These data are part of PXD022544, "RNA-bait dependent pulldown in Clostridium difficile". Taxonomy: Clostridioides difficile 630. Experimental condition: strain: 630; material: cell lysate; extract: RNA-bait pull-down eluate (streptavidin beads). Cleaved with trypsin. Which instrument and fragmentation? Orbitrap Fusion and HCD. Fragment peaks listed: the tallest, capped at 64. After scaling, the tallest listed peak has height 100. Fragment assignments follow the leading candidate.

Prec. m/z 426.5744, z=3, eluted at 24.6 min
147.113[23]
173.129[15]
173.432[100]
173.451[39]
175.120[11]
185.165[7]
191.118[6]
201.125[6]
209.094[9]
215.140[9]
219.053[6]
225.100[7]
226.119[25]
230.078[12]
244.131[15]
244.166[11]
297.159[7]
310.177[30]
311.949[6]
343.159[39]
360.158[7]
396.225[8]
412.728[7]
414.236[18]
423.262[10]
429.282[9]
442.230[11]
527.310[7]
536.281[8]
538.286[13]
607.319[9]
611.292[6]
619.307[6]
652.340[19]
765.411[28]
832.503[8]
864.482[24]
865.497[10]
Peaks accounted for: 147.113 -> y1 +K | 310.177 -> y2 +Y | 423.262 -> y3 +L | 538.286 -> y4 +D | 652.340 -> y5 +N | 765.411 -> y6 +I | 864.482 -> y7 +V | 414.236 -> b4 | 396.225 -> b4-H2O | 442.230 -> internal-VIND
Candidate: VADKVINDLYK
P(correct): 99%
Chemical formula: C58H96N14O18
Calculated mass: 1276.7027 Da
Precursor mass error: -1.0 ppm
Observed mass: 1276.701 Da